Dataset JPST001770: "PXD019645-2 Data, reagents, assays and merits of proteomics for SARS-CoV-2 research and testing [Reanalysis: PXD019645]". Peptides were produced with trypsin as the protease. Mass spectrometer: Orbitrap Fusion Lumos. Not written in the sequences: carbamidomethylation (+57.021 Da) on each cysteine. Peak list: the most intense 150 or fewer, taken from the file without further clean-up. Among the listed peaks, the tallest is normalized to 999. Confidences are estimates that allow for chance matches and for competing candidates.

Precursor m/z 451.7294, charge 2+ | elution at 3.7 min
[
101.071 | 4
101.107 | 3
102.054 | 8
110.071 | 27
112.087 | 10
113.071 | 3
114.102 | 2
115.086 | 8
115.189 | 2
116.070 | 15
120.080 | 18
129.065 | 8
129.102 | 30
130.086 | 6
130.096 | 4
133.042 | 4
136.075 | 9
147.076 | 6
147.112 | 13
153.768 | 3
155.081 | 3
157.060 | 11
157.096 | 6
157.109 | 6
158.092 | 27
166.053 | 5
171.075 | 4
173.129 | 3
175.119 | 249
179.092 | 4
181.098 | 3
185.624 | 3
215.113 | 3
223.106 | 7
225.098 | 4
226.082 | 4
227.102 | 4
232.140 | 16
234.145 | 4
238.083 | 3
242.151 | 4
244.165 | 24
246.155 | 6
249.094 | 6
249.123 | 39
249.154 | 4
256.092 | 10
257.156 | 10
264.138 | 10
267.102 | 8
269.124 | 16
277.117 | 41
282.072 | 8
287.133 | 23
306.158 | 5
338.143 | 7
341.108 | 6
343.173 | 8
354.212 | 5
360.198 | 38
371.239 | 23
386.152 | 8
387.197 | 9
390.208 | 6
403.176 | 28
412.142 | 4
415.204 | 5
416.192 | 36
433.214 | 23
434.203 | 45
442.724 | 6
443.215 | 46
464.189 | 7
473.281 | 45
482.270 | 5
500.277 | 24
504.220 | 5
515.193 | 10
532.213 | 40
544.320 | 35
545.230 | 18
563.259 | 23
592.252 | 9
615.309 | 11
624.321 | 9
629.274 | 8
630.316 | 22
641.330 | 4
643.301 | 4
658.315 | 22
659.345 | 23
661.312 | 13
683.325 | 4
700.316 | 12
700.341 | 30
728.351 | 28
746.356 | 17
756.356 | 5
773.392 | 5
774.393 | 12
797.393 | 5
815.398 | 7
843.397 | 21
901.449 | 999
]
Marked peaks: 175.119 (y1) | 371.239 (y3) | 500.277 (y4) | 615.309 (y5) | 746.356 (y6) | 403.176 (b3) | 532.213 (b4) | 629.274 (b5) | 728.351 (b6) | 157.109 (y1-H2O) | 158.092 (y1-NH3) | 257.156 (y2-NH3) | 354.212 (y3-NH3) | 482.270 (y4-H2O) | 386.152 (b3-NH3) | 515.193 (b4-NH3) | 504.220 (a4) | 700.341 (a6) | 442.724 (precursor-H2O²⁺) | 443.215 (precursor-NH3²⁺) | 102.054 (imm. E) | 112.087 (imm. R-NH3)
Match: RMDEPVR, probability 99%
Modifications: none; Elemental formula: C36H63N13O12S; Monoisotopic mass: 901.4440 Da; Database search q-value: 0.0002; Measured neutral mass: 901.444 Da